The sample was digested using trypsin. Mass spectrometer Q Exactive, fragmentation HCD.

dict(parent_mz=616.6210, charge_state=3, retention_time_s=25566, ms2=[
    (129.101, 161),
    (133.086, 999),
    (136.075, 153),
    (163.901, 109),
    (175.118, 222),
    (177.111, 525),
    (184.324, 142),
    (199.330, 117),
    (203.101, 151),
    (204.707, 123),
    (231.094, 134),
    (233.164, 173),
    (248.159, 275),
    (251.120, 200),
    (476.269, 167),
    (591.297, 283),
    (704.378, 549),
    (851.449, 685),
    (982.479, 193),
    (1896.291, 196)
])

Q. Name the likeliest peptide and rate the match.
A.
1. TEMEDIFMFIDDLTK (confidence 99%)

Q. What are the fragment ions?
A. 851.449 = y7 | 704.378 = y6 | 591.297 = y5 | 248.159 = y2 | 982.479 = y8 | 476.269 = y4 | 129.101 = y1-H2O | 203.101 = a2 | 231.094 = b2

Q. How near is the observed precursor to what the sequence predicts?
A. Against the calculated m/z of 616.6196, the error is +2.3 ppm.

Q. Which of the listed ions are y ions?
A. y2, y4, y5, y6, y7 and y8.

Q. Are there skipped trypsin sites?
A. It has none.